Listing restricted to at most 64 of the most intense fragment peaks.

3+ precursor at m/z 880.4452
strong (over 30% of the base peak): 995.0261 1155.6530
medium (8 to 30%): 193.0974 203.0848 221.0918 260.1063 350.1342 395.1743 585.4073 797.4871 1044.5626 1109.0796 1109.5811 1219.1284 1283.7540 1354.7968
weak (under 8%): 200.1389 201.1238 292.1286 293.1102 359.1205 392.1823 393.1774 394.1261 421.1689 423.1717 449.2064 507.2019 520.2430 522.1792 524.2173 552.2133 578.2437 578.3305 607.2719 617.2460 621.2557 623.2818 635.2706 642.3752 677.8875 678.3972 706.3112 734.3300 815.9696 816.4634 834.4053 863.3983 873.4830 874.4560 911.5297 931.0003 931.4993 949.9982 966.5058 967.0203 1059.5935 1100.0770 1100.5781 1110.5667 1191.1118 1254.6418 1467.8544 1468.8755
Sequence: MAGYEVGADDYIAKPFNPDLLLAR
ID confidence: 0.99
Formula: C120H183N29O36S | Theoretical neutral mass: 2638.3101 Da | Mass error: +1.4 ppm | Share of listed intensity explained: 84% | Bond coverage: 17 of 23 | Organism: Paracoccus denitrificans
Peak identities:
193.0974 internal GY-CO
200.1389 internal AK
203.0848 b(2)
221.0918 internal GY
260.1063 b(3)
292.1286 internal AGY
350.1342 internal GYE
359.1205 internal GADD
392.1823 internal YEV
394.1261 internal DDY
395.1743 a(4)
421.1689 internal AGYE
423.1717 b(4)
449.2064 internal GYEV
524.2173 a(5)
552.2133 b(5)
578.3305 y(10)²⁺
585.4073 y(5)
642.3752 y(11)²⁺
677.8875 y(12)²⁺
734.3300 b(14)-NH3²⁺
797.4871 y(7)
815.9696 y(14)²⁺
873.4830 y(15)²⁺
911.5297 y(8)
931.0003 y(16)²⁺
931.4993 y(16)²⁺ M+1
966.5058 y(17)²⁺
995.0261 y(18)²⁺
1044.5626 y(19)²⁺
1100.0770 y(20)-H2O²⁺
1100.5781 y(20)-NH3²⁺
1109.0796 y(20)²⁺
1109.5811 y(20)²⁺ M+1
1155.6530 y(10)
1219.1284 y(22)²⁺
1254.6418 y(23)²⁺
1283.7540 y(11)
1354.7968 y(12)
1467.8544 y(13)

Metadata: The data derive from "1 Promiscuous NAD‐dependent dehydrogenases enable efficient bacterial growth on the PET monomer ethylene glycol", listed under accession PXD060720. The sample under study is from Paracoccus denitrificans SD1. Recorded for this sample: material: cells. Proteins were cut into peptides with trypsin. The instrument in this experiment was Orbitrap Exploris 480; ions were fragmented by HCD.